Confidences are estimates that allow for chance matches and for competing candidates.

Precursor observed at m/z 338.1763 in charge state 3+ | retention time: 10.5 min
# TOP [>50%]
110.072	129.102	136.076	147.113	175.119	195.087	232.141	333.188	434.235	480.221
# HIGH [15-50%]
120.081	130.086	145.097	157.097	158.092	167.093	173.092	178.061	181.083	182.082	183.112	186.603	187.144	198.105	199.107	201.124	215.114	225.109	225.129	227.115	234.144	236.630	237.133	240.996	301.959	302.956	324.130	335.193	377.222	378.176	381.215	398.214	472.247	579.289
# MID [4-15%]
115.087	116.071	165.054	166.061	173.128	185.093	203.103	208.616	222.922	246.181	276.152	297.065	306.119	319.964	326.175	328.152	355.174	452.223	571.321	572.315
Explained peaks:
  175.119 y1+
  232.141 y2+
  333.188 y3+
  434.235 y4+
  195.087 b2+
  324.130 b3+
  480.221 b5+
  579.289 b6+
  158.092 y1-NH3+
  215.114 y2-NH3+
  208.616 y4-H2O++
  572.315 y6-H2O+
  306.119 b3-H2O+
  167.093 a2+
  452.223 a5+
  129.102 int(VG-CO)
  157.097 int(VG)
  173.128 int(VT-CO)
  183.112 int(VT-H2O)
  185.093 int(TT-H2O)
  201.124 int(VT)
  203.103 int(TT)
  110.072 imm(H)
Candidate: GHEVGVTTGR
Estimated confidence: very strong
Modified residues: none
Chemical formula: C41H69N15O15
Mass error: -2.6 ppm
Bonds covered: 7 of 9
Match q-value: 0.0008

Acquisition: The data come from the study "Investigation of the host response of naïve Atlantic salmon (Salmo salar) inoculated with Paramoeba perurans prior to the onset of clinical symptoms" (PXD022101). Sample origin: Salmo salar. Sample conditions: material: blood serum. Peptides were generated by digestion with trypsin. Instrument: Q Exactive (fragmentation by HCD).